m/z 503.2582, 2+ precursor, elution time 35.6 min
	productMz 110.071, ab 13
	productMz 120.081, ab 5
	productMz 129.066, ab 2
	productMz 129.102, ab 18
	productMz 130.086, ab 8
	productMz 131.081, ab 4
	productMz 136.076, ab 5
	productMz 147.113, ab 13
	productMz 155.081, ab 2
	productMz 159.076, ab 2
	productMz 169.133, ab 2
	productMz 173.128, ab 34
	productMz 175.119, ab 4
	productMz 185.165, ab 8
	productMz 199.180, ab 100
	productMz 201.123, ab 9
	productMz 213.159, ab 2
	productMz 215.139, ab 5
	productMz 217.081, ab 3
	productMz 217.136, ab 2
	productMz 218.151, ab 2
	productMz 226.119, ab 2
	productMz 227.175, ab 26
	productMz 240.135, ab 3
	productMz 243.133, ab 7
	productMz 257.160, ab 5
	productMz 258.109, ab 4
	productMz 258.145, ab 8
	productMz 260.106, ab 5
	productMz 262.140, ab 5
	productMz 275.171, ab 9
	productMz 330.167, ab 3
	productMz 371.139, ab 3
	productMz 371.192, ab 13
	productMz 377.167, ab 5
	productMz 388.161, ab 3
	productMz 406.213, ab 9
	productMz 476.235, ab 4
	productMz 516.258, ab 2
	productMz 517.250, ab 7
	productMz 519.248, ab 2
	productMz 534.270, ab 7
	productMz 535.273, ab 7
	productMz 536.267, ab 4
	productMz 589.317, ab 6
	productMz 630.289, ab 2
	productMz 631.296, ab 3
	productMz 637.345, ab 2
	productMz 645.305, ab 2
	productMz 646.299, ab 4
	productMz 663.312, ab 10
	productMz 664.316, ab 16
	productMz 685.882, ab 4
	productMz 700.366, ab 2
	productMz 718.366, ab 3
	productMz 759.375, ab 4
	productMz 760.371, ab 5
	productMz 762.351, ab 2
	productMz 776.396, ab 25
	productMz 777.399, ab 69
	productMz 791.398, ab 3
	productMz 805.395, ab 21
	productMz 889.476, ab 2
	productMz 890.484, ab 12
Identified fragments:
y1 +K	147.113
y2 +D	262.140
y3 +D	377.167
y4 +V	476.235
y5 +L	589.317
y6 +E	718.366
y7 +S	805.395
b2 +SL	201.123
y1-H2O	129.102
y1-NH3	130.086
a2	173.128
Possible peptides:
* SLSELVDDK - 99%
Error: -0.8 ppm; Residues whose order the peaks leave open: S1-L2
Likely interfering peptide: LILEQMQK (2+, m/z 501.79): b2 227.175, y2 275.171, y3 406.213, y4 534.270, y5 663.312, y6 776.396, y7 889.476

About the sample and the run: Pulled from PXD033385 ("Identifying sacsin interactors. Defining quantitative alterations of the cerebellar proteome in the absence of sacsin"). Organisms in this study: Homo sapiens and Mus musculus. Experimental condition: strain: C57BL/6; material: cerebellum; genotype: wild type; extract: whole tissue lysate (8 M urea); method: Orbitrap Exploris 480. The proteins underwent trypsin digestion. How were the ions fragmented? By HCD.